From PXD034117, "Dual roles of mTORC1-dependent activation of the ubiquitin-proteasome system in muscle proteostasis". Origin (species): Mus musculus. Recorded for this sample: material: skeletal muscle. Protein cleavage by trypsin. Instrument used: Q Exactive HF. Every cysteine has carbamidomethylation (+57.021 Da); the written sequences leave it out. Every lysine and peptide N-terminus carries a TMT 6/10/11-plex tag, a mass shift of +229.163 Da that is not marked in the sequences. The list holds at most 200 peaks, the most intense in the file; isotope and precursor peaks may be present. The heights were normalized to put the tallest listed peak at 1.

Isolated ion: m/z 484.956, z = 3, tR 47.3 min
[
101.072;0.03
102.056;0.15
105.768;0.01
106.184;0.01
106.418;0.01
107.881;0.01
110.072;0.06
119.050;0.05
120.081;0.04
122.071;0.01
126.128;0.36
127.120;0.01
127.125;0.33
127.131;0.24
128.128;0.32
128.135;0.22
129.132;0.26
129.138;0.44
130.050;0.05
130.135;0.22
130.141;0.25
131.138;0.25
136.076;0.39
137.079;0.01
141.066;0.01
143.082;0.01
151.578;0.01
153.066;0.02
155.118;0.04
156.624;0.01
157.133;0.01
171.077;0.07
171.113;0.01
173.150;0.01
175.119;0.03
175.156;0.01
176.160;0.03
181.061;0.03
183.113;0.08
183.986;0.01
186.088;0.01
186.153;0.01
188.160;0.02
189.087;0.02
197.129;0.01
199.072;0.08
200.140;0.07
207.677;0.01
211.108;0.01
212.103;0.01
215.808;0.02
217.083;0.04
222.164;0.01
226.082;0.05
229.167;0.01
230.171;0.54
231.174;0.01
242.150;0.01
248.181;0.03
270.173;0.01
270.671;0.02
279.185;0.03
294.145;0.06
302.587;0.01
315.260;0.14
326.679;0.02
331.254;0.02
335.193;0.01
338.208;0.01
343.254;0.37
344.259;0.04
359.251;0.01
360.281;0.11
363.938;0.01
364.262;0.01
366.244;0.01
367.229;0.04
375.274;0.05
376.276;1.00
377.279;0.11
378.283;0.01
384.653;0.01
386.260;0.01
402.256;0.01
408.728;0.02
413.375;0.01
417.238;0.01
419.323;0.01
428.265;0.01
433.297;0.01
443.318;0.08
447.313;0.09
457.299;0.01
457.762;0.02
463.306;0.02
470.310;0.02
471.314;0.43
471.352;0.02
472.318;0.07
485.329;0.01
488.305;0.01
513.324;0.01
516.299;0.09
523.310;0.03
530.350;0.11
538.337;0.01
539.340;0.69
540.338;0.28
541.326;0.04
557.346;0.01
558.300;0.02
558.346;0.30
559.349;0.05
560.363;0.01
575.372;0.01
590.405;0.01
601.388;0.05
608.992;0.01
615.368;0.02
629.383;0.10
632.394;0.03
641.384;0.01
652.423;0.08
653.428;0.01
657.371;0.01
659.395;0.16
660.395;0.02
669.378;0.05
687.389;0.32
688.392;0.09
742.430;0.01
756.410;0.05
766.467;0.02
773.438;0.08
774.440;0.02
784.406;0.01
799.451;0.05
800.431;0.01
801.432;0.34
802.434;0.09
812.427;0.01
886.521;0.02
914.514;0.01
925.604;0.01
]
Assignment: LQSENLYK
Match confidence: almost certain
Mods: only the fixed ones | Molecular formula: C60[13C]8H111N13[15N]2O19 | Share of listed intensity explained: 81% | Bond coverage: 7 of 7 | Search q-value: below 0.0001 | Precursor neutral mass: 1451.846 Da | Order taken from the database: none
Peak assignments:
ion	m/z
y1	376.276
y2	539.340
cleaved tag	230.171
tag reporter	129.138
b2	471.314
immonium Y	136.076
b1	343.254
tag reporter	126.128
b5	801.432
tag reporter	127.125
b4	687.389
tag reporter	128.128
b3	558.346
y2 13C	540.338
tag reporter	129.132
tag reporter	130.141
tag reporter	131.138
tag reporter	127.131
tag reporter	128.135
tag reporter	130.135
a4	659.395
immonium E	102.056
a1	315.260
y1 13C	377.279
a3	530.350
b5 13C	802.434
b4 13C	688.392
a5	773.438
SE-H2O internal	199.072
y3	652.423
a2	443.318
b2 13C	472.318
b4-H2O	669.378
b3 13C	559.349
SE internal	217.083
b1 13C	344.259
immonium Q	101.072
SE-CO internal	189.087
a5 13C	774.440
a6	886.521
y4	766.467
a4 13C	660.395
immonium Y 13C	137.079
b5-NH3	784.406
y1-NH3	359.251
tag reporter	127.120
b6	914.514
cleaved tag 13C	231.174
y3 13C	653.428
y2^2	270.173
y1 13C2	378.283